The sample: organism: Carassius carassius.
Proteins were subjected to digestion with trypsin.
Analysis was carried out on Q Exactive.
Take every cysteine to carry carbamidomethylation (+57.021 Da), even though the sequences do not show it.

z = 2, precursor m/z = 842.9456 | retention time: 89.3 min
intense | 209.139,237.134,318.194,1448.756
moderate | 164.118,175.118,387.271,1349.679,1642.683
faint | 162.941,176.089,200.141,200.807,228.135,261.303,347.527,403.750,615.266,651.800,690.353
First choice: HVVFGQVVEGMDVIR (confidence 0.90)
Modified residues: none | Molecular formula: C75H121N21O21S | Mass error: -0.0 ppm | Neutral mass: 1683.877 Da | Order not fixed by the main ion series: H1-V2, F4-E9, G10-D12, V13-I14
Peak assignments:
ion	m/z
a2	209.139
y13	1448.756
b3-18	318.194
b2	237.134
y12	1349.679
y3	387.271
y1	175.118
y6	690.353
int(QV-28)	200.141
int(QV)	228.135